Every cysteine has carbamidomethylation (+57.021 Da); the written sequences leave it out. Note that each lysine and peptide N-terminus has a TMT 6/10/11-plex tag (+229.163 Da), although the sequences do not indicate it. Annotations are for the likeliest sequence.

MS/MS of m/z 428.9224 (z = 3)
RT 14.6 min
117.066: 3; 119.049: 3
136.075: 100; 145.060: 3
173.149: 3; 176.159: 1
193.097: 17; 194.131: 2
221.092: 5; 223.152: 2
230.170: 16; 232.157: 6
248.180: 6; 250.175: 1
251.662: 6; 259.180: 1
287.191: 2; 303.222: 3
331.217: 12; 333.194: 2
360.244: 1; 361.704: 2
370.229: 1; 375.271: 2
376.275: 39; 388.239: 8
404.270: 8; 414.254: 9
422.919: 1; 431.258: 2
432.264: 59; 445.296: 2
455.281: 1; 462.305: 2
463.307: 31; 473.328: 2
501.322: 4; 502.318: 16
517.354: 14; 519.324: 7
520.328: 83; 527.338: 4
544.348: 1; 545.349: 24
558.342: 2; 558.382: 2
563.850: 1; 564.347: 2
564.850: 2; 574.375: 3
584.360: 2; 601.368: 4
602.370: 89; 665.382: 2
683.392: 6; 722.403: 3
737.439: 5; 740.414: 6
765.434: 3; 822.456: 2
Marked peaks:
376.275: y1 +K
463.307: y2 +S
232.157: y2^2
520.328: y3 +G
683.392: y4 +Y
740.414: y5 +G
331.217: b1 +T
432.264: b2 +T
545.349: b3 +I
602.370: b4 +G
765.434: b5 +Y
822.456: b6 +G
445.296: y2-H2O
223.152: y2-H2O^2
502.318: y3-H2O
251.662: y3-H2O^2
665.382: y4-H2O
333.194: y4-H2O^2
722.403: y5-H2O
361.704: y5-H2O^2
414.254: b2-H2O
527.338: b3-H2O
584.360: b4-H2O
303.222: a1
404.270: a2
517.354: a3
574.375: a4
737.439: a5
422.919: parent-H2O^3
117.066: GS-CO internal
145.060: GS internal
193.097: GY-CO internal
221.092: GY internal
136.075: immonium Y
230.170: whole tag
Shortlist:
  TTIGYGSK [99%]
Calculated mass: 1283.7491 Da
Share of listed intensity explained: 90%
Cleavages seen: 7 of 7
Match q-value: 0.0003
Organism: Chaetomium thermophilum
Observed mass: 1283.745 Da

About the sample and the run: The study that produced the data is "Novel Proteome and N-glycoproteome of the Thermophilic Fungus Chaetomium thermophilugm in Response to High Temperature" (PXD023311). The sample comes from Thermochaetoides thermophila. Protease used: trypsin. Acquired on Q Exactive Plus with HCD.